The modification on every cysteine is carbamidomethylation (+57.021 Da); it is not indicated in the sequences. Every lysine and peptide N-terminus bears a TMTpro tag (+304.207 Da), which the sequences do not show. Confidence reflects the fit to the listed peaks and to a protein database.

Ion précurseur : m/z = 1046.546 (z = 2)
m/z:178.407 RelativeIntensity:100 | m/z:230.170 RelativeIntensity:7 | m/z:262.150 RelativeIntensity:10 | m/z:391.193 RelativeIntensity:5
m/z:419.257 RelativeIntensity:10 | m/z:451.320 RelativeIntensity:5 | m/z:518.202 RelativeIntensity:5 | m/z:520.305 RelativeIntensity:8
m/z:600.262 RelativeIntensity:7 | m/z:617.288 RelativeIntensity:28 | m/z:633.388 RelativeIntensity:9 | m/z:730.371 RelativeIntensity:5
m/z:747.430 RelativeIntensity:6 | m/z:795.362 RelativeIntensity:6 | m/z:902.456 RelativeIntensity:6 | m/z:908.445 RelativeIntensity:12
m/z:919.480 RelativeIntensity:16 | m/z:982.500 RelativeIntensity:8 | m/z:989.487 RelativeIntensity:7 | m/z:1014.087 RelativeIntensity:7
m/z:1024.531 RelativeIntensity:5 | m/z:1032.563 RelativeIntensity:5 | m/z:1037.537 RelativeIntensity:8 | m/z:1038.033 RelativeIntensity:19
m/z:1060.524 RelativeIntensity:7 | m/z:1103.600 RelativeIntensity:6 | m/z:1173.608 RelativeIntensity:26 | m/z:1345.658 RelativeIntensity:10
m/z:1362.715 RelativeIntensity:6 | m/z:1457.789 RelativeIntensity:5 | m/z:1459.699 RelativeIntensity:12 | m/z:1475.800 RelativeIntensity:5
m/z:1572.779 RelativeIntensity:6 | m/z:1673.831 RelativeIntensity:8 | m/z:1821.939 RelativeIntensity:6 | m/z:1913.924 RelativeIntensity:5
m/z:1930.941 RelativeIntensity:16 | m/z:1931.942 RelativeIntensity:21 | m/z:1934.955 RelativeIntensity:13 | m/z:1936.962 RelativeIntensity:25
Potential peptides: {"NTLNGDLASATIPEESR": "almost certain, 99%"}
PTMs: only the fixed ones
Formula: C81[13C]7H147N23[15N]2O33
Calculated mass: 2091.0769 Da
Explained intensity: 50%
Bond coverage: 12 of 16
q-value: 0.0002
Protein: Pleckstrin homology domain-containing family A member 3 (PLEKHA3, Q9HB20)
Residues: 266-282
Protein's organism: Homo sapiens
Neutral mass: 2091.077 Da
Assigned peaks:
* 262.150 = y2
* 391.193 = y3
* 617.288 = y5
* 730.371 = y6
* 902.456 = y8
* 989.487 = y9
* 1060.524 = y10
* 1173.608 = y11
* 1345.658 = y13
* 1459.699 = y14
* 1572.779 = y15
* 1673.831 = y16
* 419.257 = b1
* 520.305 = b2
* 633.388 = b3
* 747.430 = b4
* 919.480 = b6
* 1032.563 = b7
* 1103.600 = b8
* 1362.715 = b11
* 1475.800 = b12
* 600.262 = y5-NH3
* 1457.789 = b12-H2O
* 1037.537 = p-H2O^2
* 1038.033 = p-NH3^2

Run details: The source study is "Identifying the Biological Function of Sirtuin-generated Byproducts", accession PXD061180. Taxon: Homo sapiens. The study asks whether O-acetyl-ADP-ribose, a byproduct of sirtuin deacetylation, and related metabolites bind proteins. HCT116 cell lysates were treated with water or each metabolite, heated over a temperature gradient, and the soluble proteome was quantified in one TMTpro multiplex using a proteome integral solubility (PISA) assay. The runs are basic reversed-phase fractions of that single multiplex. Experimental condition: strain: HCT116; material: cell lysate; extract: soluble fraction after 48-58 °C heat gradient; multiplexed treatments: water control, O-acetyl-ADP-ribose, ADP-ribose, nicotinamide, NAD, AMP (1 mM each). Peptides were produced with trypsin as the protease. The fragmentation method was HCD, and the measurements were made on Orbitrap Fusion Lumos.